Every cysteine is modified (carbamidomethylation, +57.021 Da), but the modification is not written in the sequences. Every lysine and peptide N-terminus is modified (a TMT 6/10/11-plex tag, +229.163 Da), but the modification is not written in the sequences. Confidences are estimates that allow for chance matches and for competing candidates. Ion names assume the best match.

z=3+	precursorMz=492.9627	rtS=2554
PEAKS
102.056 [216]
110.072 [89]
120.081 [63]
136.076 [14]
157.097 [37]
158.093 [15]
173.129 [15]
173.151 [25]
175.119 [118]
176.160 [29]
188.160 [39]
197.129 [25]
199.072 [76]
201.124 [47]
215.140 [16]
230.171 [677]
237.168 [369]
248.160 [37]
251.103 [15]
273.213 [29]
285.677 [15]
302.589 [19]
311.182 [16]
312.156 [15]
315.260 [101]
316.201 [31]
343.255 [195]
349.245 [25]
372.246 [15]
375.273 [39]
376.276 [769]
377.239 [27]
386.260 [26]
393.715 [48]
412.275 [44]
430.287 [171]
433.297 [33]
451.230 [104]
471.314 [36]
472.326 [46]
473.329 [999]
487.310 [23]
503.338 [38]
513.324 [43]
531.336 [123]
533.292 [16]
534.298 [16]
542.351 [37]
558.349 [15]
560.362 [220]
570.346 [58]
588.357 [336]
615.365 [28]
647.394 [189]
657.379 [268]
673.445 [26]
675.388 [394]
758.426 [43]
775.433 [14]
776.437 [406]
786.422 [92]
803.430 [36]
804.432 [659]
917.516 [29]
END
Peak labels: 102.056: imm(E) | 173.129: int LS-CO | 201.124: int LS | 230.171: intact tag | 237.168: y(2)++ | 315.260: a(1) | 343.255: b(1) | 376.276: y(1) | 412.275: b(2)-H2O | 430.287: b(2) | 473.329: y(2) | 503.338: a(3) | 513.324: b(3)-H2O | 531.336: b(3) | 542.351: y(3)-H2O | 560.362: y(3) | 570.346: b(4)-H2O | 588.357: b(4) | 647.394: a(5) | 657.379: b(5)-H2O | 673.445: y(4) | 675.388: b(5) | 776.437: a(6) | 786.422: b(6)-H2O | 804.432: b(6) | 917.516: b(7)
Rank 1: LSTGSELSPK (confident)
Mods: only the fixed ones
Bond coverage: 9 of 9
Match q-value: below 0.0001
Neutral mass: 1475.866 Da
Residues whose order the peaks leave open: none

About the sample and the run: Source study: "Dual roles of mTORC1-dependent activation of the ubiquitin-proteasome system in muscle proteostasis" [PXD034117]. The sample material stems from Mus musculus. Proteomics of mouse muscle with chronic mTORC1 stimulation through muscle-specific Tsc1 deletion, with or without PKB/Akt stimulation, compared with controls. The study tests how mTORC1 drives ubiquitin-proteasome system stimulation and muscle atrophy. Conditions of this sample: material: skeletal muscle. Digestion: trypsin. The instrument was Q Exactive HF.